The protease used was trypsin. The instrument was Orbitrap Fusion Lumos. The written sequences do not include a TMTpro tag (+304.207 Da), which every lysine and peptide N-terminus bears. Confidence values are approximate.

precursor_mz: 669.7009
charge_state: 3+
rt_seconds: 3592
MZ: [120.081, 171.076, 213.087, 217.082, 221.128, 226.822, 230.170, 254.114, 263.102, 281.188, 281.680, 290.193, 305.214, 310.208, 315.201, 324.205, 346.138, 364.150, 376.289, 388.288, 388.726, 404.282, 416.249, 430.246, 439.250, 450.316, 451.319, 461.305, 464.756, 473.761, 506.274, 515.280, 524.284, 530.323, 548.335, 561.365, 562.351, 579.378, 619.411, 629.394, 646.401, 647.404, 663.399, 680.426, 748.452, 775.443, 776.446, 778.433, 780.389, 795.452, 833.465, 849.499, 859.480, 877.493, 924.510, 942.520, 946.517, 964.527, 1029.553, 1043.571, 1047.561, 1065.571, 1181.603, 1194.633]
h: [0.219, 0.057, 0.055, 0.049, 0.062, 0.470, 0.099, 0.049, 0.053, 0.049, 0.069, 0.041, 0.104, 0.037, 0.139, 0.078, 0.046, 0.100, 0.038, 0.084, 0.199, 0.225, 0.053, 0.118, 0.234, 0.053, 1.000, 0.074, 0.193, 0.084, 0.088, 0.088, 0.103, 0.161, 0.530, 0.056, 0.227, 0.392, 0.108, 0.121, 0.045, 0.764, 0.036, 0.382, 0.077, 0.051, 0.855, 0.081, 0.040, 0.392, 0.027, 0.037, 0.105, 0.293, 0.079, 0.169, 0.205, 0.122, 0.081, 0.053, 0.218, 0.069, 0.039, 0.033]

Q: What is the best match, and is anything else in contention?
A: VGSVETSTFDTQK
Match probability: 99%

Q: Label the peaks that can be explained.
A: F immonium (120.081) | internal DT (217.082) | internal FD (263.102) | y2-NH3++ (281.680) | y2++ (290.193) | cleaved tag (305.214) | internal TFD-H2O (346.138) | internal TFD (364.150) | a1 (376.289) | b1 (404.282) | y1 (451.319) | b2 (461.305) | b3-H2O (530.323) | b3 (548.335) | y2-H2O (561.365) | y2-NH3 (562.351) | y2 (579.378) | a4 (619.411) | b4-H2O (629.394) | b4 (647.404) | y3-NH3 (663.399) | y3 (680.426) | a5 (748.452) | b5 (776.446) | y4-NH3 (778.433) | y4 (795.452) | a6 (849.499) | b6-H2O (859.480) | b6 (877.493) | y5-H2O (924.510) | y5 (942.520) | b7-H2O (946.517) | b7 (964.527) | y6 (1043.571) | b8-H2O (1047.561) | b8 (1065.571) | b9-H2O (1194.633)

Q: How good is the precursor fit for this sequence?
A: Against the calculated m/z of 669.7012, the error is -0.4 ppm.